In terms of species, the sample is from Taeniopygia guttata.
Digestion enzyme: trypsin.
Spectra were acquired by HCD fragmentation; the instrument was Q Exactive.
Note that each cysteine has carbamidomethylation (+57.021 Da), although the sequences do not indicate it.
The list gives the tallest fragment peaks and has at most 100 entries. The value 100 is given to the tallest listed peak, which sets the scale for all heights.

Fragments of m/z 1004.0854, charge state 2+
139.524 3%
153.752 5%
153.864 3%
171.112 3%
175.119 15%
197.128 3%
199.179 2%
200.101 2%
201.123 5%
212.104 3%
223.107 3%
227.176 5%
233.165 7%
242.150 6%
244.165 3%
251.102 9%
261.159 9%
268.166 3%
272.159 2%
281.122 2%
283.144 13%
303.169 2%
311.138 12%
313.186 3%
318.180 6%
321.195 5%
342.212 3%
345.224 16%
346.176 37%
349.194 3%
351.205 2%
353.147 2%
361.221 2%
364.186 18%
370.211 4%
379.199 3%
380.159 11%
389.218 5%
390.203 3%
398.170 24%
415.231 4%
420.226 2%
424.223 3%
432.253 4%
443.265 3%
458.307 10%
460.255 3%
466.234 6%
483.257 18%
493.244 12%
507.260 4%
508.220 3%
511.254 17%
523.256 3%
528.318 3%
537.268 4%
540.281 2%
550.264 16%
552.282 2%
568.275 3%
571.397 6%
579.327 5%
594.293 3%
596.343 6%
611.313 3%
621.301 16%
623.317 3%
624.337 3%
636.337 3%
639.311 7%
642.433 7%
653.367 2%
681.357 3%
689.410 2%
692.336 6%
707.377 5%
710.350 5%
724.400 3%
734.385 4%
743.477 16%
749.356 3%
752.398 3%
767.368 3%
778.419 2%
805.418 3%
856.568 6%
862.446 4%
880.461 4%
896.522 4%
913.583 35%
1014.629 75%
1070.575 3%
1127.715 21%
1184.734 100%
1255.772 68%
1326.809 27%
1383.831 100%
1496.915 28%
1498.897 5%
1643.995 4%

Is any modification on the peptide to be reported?
No, there is none to report.

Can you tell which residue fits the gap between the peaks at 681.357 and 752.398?
The match is alanine (A): gap 71.041, residue mass 71.037.

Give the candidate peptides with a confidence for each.
- LSYFLGAAGITGLTALLGIR (prob. 99%)

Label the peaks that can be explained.
175.119: y1+ +R | 345.224: y3+ +GI | 458.307: y4+ +L | 571.397: y5+ +L | 642.433: y6+ +A | 743.477: y7+ +T | 856.568: y8+ +L | 913.583: y9+ +G | 1014.629: y10+ +T | 1127.715: y11+ +I | 1184.734: y12+ +G | 1255.772: y13+ +A | 1326.809: y14+ +A | 1383.831: y15+ +G | 1496.915: y16+ +L | 1643.995: y17+ +F | 201.123: b2+ +LS | 364.186: b3+ +Y | 511.254: b4+ +F | 624.337: b5+ +L | 681.357: b6+ +G | 752.398: b7+ +A | 880.461: b9+ +AG | 346.176: b3-H2O+ | 493.244: b4-H2O+ | 734.385: b7-H2O+ | 805.418: b8-H2O+ | 862.446: b9-H2O+ | 483.257: a4+ | 596.343: a5+ | 653.367: a6+ | 724.400: a7+ | 171.112: LG internal | 199.179: LL-CO internal | 200.101: GAA internal | 223.107: SY-CO internal | 227.176: LL internal | 233.165: FL-CO internal | 242.150: LGA internal | 251.102: SY internal | 261.159: FL internal | 272.159: GIT internal | 283.144: YF-CO internal | 311.138: YF internal | 313.186: LGAA internal | 318.180: FLG internal | 380.159: SYF-H2O internal | 389.218: FLGA internal | 398.170: SYF internal | 424.223: YFL internal